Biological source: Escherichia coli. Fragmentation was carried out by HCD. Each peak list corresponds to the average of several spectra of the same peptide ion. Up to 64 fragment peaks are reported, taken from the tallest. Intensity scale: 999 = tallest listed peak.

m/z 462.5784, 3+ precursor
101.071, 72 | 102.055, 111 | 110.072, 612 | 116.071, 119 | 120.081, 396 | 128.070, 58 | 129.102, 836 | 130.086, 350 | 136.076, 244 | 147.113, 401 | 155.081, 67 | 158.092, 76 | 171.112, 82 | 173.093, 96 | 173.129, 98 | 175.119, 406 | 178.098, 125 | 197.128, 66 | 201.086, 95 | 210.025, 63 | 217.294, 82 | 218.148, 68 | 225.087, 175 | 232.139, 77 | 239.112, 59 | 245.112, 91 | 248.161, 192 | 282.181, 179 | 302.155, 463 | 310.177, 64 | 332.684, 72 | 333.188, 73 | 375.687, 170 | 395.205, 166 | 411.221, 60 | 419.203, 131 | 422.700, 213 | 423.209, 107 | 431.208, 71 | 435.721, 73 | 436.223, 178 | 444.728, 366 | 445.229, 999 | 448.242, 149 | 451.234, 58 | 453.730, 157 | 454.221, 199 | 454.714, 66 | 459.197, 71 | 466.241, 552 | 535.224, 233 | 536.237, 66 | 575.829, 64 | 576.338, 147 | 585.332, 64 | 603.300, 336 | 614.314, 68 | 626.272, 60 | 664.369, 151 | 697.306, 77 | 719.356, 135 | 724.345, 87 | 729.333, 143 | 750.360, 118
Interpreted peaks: imm E (102.055) | imm H (110.072) | y2-NH3++ (116.071) | y1-H2O (129.102) | y1-NH3 (130.086) | y1 (147.113) | y2 (248.161) | y4-NH3 (431.208) | y4 (448.242) | y11-H2O++ (575.829) | y5 (576.338) | b6 (626.272) | b7 (697.306)
Matches:
- GC[Carbamidomethyl]HTVAALKAETK (prob. 0.99)
Monoisotopic mass: 1384.7133 Da
Matched intensity: 28%
Bonds covered: 6 of 12
Species: Escherichia coli
Residues whose order the peaks leave open: G1-A6, A10-E11